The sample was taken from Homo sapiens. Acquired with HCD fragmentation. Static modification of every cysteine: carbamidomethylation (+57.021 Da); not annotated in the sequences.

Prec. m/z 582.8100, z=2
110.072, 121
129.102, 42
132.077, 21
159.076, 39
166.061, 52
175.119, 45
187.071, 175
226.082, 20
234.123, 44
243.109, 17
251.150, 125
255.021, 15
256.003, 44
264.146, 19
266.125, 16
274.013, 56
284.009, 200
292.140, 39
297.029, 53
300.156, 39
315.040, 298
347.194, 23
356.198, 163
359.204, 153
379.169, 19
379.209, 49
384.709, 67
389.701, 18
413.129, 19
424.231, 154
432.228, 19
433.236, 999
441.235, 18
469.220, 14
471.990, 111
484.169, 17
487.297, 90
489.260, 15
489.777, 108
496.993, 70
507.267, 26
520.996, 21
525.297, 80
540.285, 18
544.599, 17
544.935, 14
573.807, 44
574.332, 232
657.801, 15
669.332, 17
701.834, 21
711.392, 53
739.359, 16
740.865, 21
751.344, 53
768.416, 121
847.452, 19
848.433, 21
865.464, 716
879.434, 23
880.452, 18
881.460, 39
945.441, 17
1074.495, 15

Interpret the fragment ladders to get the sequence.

Taking the precursor at m/z 582.8100 with its charge of 2+, we get a neutral mass of 1163.605 Da.

In the y series, reading runs from the C-terminus and begins at water plus a proton (19.018):
y1 175.119: +156.101 = R
y3 359.204: +184.085 = possibly P + S (order not shown)
y4 487.297: +128.093 = K
y5 574.332: +87.035 = S
y6 711.392: +137.060 = H
y7 768.416: +57.024 = G
y8 865.464: +97.048 = P
Going from the last y ion to the whole peptide (MH+): 299.15 = possibly L/I + W (order not shown)

The b-ion series, read from the N-terminus, with a start of 1.007 (one proton):
b ion 187.071: +186.064 = possibly W, or A + D, or E + G (order not shown)
b ion 300.156: +113.085 = L/I

Putting the steps together: [186.064]LPGHSK[184.085]R. This is not a full sequence. L is written for L/I.

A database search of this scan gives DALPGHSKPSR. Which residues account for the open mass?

DA accounts for the 186.064 gap (calc. 186.064).
PS accounts for the 184.085 gap (calc. 184.085).
Its calculated mass is 1163.605 Da, and the precursor gives 1163.605.

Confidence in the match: firm
Explained peaks:
110.072: immonium H
159.076: a(2)
175.119: y(1)
187.071: b(2)
292.140: internal-PGH
300.156: b(3)
347.194: y(6)-H2O++
356.198: y(6)++
359.204: y(3)
384.709: y(7)++
424.231: y(8)-H2O++
433.236: y(8)++
487.297: y(4)
489.777: y(9)++
507.267: internal-PGHSK
525.297: y(10)++
573.807: precursor-H2O++
574.332: y(5)
711.392: y(6)
768.416: y(7)
847.452: y(8)-H2O
848.433: y(8)-NH3
865.464: y(8)